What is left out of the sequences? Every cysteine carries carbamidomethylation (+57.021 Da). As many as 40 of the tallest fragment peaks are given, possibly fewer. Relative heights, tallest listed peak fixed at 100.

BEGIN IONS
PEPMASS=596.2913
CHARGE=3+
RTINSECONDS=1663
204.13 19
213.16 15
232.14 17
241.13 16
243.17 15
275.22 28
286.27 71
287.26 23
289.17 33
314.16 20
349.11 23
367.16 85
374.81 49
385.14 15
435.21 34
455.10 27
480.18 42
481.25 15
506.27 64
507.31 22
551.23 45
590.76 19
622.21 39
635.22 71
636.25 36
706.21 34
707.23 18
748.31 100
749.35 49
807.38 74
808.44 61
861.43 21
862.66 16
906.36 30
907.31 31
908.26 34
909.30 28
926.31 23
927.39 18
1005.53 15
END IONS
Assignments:
- 275.22: y2 +KK
- 435.21: y3 +C
- 506.27: y4 +A
- 635.22: y5 +E
- 748.31: y6 +L
- 374.81: y6^2+
- 861.43: y7 +I
- 1005.53: y9 +GS
- 367.16: b3 +DNH
- 480.18: b4 +I
- 551.23: b5 +A
- 622.21: b6 +A
- 926.31: b9 +CGS
- 349.11: b3-18
- 481.25: b4 M+1
- 507.31: y4 M+1
- 636.25: y5 M+1
- 749.35: y6 M+1
Call: DNHIAACGSILEACKK (prob. 0.99)
Modifications: only the fixed ones; Chemical formula: C73H123N23O25S2; Monoisotopic mass: 1785.8502 Da; Precursor error: +1.1 ppm; Matched intensity: 54%; Bond coverage: 11 of 15; Protein match: Probable nicotinate-nucleotide pyrophosphorylase [carboxylating] (nadC, P39666); Location: 164-179; Taxon: Bacillus subtilis; Order not shown by the fragments: D1-H3, G8-S9

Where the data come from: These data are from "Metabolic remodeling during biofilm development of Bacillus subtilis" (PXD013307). The sample was prepared from Bacillus subtilis subsp. subtilis NCIB 3610 = ATCC 6051 = DSM 10. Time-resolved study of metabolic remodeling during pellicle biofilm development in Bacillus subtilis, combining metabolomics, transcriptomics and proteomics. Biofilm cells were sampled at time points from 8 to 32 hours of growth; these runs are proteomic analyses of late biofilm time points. Experimental condition: strain: NCIB 3610; material: pellicle biofilm cells; time: 28 h. Proteins were subjected to digestion with trypsin. Peptides were fragmented with HCD. The fragment scans are low resolution (about ±0.5 m/z).